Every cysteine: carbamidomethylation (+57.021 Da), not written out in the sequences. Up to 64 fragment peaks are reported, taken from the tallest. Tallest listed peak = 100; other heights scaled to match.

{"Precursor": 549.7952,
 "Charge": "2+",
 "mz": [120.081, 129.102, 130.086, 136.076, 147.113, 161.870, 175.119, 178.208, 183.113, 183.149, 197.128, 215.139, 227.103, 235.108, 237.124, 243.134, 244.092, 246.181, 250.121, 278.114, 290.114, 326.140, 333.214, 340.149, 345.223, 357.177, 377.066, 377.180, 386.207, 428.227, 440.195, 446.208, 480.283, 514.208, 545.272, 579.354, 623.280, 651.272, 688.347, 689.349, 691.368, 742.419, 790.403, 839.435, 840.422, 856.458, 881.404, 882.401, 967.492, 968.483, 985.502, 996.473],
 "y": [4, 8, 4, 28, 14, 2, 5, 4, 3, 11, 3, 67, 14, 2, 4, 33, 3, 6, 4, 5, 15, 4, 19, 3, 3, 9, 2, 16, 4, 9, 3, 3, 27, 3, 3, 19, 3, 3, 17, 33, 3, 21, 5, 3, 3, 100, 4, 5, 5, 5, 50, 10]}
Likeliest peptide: LENYVFSVK (99%)
Modifications: none | Elemental formula: C52H79N11O15 | Monoisotopic mass: 1097.5757 Da | Error: +0.1 ppm | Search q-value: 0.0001 | Source protein: Major heat shock 70 kDa protein Ab-like (LOC113503195, A0A7E5WJ97)
Fragment matches: immonium F at 120.081; y1-18 at 129.102; y1-17 at 130.086; immonium Y at 136.076; y1 at 147.113; a2 at 215.139; int. FS at 235.108; b2 at 243.134; int. EN at 244.092; y2 at 246.181; int. NY-28 at 250.121; int. NY at 278.114; y3 at 333.214; b3-17 at 340.149; b3 at 357.177; int. NYV at 377.180; y4 at 480.283; y5 at 579.354; y6 at 742.419; y7-17 at 839.435; y7 at 856.458; y8-18 at 967.492; y8-17 at 968.483; y8 at 985.502

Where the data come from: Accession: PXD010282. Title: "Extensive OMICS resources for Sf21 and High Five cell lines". Species listed for the study: Spodoptera frugiperda and Trichoplusia ni. Conditions of this sample: strain: High Five; material: cells; extract: tryptic peptides, high pH reversed-phase prefractionated; method: MaxQuant Andromeda peak list, HCD FTMS. Enzyme: trypsin. These are deconvoluted peaks, so an ion of higher charge, the precursor included, can appear at its 1+ m/z.